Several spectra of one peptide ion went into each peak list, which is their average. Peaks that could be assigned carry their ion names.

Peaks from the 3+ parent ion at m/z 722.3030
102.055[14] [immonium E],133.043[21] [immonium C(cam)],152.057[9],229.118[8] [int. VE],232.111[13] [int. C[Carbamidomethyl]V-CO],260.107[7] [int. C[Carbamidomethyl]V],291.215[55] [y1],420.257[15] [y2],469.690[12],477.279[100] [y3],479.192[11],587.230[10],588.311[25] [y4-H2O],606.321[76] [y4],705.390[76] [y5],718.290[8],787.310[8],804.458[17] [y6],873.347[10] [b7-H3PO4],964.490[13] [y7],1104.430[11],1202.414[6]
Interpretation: [iTRAQ4plex]-DNNNDS[Phospho]STEC[Carbamidomethyl]VVEGEK[iTRAQ4plex] - 0.55; alternatively [iTRAQ4plex]-DNNNDSS[Phospho]TEC[Carbamidomethyl]VVEGEK[iTRAQ4plex] - 0.35; alternatively [iTRAQ4plex]-DNNNDSST[Phospho]EC[Carbamidomethyl]VVEGEK[iTRAQ4plex] - 0.10
The fragments leave the site open.

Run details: The analysed material came from Plasmodium falciparum. The fragmentation method was HCD.